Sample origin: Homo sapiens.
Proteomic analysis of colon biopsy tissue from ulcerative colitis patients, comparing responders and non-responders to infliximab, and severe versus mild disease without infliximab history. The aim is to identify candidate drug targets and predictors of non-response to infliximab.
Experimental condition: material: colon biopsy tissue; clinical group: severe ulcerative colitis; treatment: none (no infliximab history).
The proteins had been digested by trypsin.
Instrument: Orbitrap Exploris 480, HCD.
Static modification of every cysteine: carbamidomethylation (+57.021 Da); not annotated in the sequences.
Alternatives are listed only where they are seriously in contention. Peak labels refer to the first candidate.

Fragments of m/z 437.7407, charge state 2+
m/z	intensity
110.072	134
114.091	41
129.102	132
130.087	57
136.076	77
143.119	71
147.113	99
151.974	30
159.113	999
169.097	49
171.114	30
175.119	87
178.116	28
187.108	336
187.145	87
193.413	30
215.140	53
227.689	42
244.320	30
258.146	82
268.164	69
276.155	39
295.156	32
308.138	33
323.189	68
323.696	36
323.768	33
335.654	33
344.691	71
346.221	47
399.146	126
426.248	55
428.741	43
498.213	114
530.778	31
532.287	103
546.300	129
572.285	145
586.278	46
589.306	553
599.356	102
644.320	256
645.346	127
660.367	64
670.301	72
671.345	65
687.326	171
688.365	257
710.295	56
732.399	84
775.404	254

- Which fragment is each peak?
  159.113 = a(2), 169.097 = b(2)-18, 175.119 = y(1), 187.108 = b(2), 268.164 = b(3)-18, 295.156 = y(5)^2+, 344.691 = y(6)^2+, 346.221 = y(2), 428.741 = precursor-18^2+, 532.287 = y(4), 572.285 = y(5)-17, 589.306 = y(5), 671.345 = y(6)-17, 775.404 = y(7)

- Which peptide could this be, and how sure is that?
  * VSVGGEK[Carbamyl]R (prob. 0.90)